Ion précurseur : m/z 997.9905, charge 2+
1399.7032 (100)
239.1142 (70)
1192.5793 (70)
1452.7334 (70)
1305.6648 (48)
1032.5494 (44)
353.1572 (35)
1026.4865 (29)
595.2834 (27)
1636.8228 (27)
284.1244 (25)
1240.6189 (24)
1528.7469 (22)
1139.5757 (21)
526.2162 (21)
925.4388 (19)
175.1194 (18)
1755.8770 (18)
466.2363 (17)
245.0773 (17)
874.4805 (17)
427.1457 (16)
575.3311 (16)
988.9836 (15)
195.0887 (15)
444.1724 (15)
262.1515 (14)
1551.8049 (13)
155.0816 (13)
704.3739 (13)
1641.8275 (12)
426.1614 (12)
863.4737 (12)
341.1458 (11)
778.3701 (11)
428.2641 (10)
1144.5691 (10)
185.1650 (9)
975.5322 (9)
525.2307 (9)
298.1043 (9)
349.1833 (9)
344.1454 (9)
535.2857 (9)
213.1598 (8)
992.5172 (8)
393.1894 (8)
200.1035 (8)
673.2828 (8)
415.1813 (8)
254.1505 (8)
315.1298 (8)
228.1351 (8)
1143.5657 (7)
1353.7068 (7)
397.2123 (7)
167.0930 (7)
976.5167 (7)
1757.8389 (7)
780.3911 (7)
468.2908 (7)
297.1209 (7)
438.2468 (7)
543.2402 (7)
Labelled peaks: {"y11": 1192.5793, "y13": 1452.7334, "y12": 1305.6648, "y10": 1032.5494, "b5-NH3": 526.2162, "y17-NH3++": 925.4388, "y1": 175.1194, "internal DE": 245.0773, "y8": 874.4805, "b4-NH3": 427.1457, "y5": 575.3311, "precursor-H2O++": 988.9836, "b4": 444.1724, "y14": 1551.8049, "internal GP": 155.0816, "y6": 704.3739, "b4-H2O": 426.1614, "y4": 428.2641, "y9": 975.5322, "b5-H2O": 525.2307, "b3-NH3": 298.1043, "internal DEV": 344.1454, "b2": 200.1035, "b6-NH3": 673.2828, "internal ADEV": 415.1813, "internal GPV": 254.1505, "b3": 315.1298, "b3-H2O": 297.1209, "b5": 543.2402}
Rank 1: QADEVFLC(cam)GTGIEFGPVR (0.99)
Mods: carbamidomethylation on C8; Molecular formula: C88H135N23O28S; Calculated monoisotopic mass: 1993.9568 Da; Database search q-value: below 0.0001; Taxon: Frankia alni; Precursor neutral mass: 1993.966 Da; Residues whose order the peaks leave open: Q1-A2, G11-I12, G15-V17

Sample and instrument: This one is from Frankia alni ACN14a. Experimental condition: strain: ACN14a. The enzyme used for digestion was trypsin. MS used: Q Exactive.